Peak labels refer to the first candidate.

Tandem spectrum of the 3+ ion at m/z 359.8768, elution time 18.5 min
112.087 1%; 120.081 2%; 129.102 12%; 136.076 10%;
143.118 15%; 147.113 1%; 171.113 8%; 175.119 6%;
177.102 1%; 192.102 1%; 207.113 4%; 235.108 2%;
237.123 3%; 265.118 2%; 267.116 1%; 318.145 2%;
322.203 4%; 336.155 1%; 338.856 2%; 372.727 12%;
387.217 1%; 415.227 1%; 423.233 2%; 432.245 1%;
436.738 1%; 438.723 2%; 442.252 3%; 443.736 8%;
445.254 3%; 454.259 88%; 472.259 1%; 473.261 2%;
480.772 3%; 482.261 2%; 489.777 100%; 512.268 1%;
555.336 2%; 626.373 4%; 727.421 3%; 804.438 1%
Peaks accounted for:
y8++: 489.777
y7++: 454.259
a2: 143.118
y6++: 372.727
Y immonium: 136.076
b2: 171.113
y1: 175.119
y5++: 322.203
y5-NH3: 626.373
internal-AY-CO: 207.113
y8-H2O++: 480.772
y7-H2O++: 445.254
y6-NH3: 727.421
y3-NH3: 442.252
internal-YT-CO: 237.123
y4-NH3: 555.336
internal-YT: 265.118
internal-AY: 235.108
internal-AYT-H2O: 318.145
R-NH3 immonium: 112.087
internal-AYT: 336.155
Best hit: VAYTAIQRR
ID confidence: 0.99
Mods: none | Theoretical neutral mass: 1076.6091 Da | Precursor error: -0.5 ppm | Share of listed intensity explained: 86% | Bonds covered: 5 of 8 | Observed mass: 1076.609 Da | Residues whose order the peaks leave open: A5-R8

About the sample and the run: Sample details: run type: standard. Fragmentation by HCD. Sample: chemically synthesised peptides.